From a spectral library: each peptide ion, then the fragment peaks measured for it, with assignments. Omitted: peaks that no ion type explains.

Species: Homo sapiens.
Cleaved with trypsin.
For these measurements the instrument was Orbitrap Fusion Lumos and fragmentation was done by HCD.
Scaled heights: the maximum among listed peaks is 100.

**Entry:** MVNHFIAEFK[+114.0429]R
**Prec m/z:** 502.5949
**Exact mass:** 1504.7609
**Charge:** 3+
175.118,15 <y1> | 201.087,7 <internal-AE> | 203.121,51 <a2> | 231.114,8 <b2> | 252.109,28 <internal-NH> | 282.666,6 <y3^2+> |
285.135,10 <internal-HF> | 351.177,13 <internal-VNH> | 399.178,19 <internal-NHF> | 417.257,21 <y2> | 454.225,16 <a4> | 482.221,20 <b4> |
498.246,9 <internal-VNHF> | 564.326,66 <y3> | 581.311,13 <y8^2+> | 601.292,19 <a5> | 629.287,42 <b5> | 638.333,12 <y9^2+> |
675.356,7 <y4-18> | 687.867,15 <y10^2+> | 693.368,57 <y4> | 742.371,20 <b6> | 747.379,7 <y5-17> | 764.407,100 <y5> |
813.405,10 <b7> | 877.488,37 <y6> | 942.456,7 <b8> | 1024.557,28 <y7>
END
Match probability: 99%